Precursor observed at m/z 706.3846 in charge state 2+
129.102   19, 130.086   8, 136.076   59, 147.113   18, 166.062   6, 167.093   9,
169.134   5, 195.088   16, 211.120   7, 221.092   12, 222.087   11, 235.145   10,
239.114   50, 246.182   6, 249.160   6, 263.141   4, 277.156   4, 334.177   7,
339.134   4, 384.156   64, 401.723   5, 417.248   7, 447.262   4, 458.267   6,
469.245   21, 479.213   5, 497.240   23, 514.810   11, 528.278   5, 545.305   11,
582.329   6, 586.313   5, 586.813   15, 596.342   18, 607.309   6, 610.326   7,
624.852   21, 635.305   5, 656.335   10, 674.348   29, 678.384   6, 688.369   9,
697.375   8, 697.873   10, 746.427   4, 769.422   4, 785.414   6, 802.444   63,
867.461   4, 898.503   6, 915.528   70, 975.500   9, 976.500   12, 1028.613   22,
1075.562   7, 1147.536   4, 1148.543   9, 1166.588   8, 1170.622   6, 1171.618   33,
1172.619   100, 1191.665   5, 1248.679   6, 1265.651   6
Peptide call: YGYIIKEQGNVK (secure)
Modified residues: none; Elemental formula: C65H102N16O19; Monoisotopic mass: 1410.7507 Da; Order taken from the database: G9-N10
Assigned peaks: 129.102 is y(1)-H2O, 130.086 is y(1)-NH3, 136.076 is imm(Y), 147.113 is y(1), 221.092 is b(2), 246.182 is y(2), 249.160 is internal-YI-CO, 277.156 is internal-YI, 334.177 is internal-GYI, 384.156 is b(3), 401.723 is y(7)++, 417.248 is y(4), 447.262 is internal-GYII, 458.267 is y(8)++, 469.245 is a(4), 497.240 is b(4), 514.810 is y(9)++, 528.278 is y(5)-NH3, 545.305 is y(5), 582.329 is a(5), 596.342 is y(10)++, 610.326 is b(5), 624.852 is y(11)++, 656.335 is y(6)-H2O, 674.348 is y(6), 697.375 is precursor-H2O++, 697.873 is precursor-NH3++, 785.414 is y(7)-NH3, 802.444 is y(7), 867.461 is b(7), 898.503 is y(8)-NH3, 915.528 is y(8), 1028.613 is y(9), 1166.588 is b(10), 1191.665 is y(10), 1265.651 is b(11)

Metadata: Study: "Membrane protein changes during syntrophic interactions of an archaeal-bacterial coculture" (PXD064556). Organisms in this study: Nitratidesulfovibrio vulgaris str. Hildenborough and Methanococcus maripaludis S2. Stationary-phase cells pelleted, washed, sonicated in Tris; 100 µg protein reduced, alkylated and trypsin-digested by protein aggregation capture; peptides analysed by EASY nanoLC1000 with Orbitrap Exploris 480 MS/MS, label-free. Conditions of this sample: treatment: monoculture; material: whole cells; medium: CCMA medium, anaerobic, 37 °C; time: stationary phase. Cleavage enzyme: trypsin. Mass spectrometer: Orbitrap Exploris 480. Fragmentation method: HCD.